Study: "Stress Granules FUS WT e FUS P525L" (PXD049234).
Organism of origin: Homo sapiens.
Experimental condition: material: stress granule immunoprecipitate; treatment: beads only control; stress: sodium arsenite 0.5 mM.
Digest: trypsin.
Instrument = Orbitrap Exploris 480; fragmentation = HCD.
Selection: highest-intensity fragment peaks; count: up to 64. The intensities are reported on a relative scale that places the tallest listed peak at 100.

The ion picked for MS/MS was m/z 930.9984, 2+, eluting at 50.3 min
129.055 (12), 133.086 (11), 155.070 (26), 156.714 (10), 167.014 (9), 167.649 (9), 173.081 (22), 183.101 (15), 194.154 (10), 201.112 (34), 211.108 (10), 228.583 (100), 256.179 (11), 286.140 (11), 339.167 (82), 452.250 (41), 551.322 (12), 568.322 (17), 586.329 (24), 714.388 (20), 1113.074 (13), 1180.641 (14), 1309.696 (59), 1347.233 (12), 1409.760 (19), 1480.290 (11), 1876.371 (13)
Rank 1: (pyro)-QVQLEKTELKMDFLR (confidence 90%)
Modifications: cyclisation to pyroglutamate on the N-terminus; Elemental formula: C83H137N21O25S; Monoisotopic mass: 1859.9815 Da; Explained intensity: 21%; Bond coverage: 3 of 14; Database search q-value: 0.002
Fragment annotation: 211.108 b2 | 339.167 b3 | 452.250 b4